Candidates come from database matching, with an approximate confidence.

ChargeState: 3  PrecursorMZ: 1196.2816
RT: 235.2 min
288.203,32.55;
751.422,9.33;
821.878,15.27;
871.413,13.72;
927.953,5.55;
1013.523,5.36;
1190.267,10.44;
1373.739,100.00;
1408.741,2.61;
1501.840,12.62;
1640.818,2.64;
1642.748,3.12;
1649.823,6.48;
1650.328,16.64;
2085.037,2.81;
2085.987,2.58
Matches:
1. EAVRESLLDEQEGADVLMVKPAGAYLDVIADIR with an M+1 precursor (tentative, 60%)
Neutral mass: 3585.823 Da (M+1 peak)
Labelled peaks:
288.203 → y2
751.422 → y14^2+
821.878 → b15^2+
871.413 → b16^2+
927.953 → b17^2+
1013.523 → b9
1190.267 → prec-NH3^3+
1373.739 → y13
1501.840 → y14
1640.818 → b31-H2O^2+
1642.748 → b15
1649.823 → b31^2+
1650.328 → b31^2+ isotope

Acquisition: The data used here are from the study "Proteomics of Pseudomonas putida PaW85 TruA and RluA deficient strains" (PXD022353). The sample was taken from Pseudomonas putida KT2440. The sample: strain: PaW85 (KT2440 isogenic); material: whole cells; genotype: wild type; medium: M9 glucose + casamino acids; time: mid-log phase. The proteins underwent trypsin digestion. Which instrument? LTQ Orbitrap XL.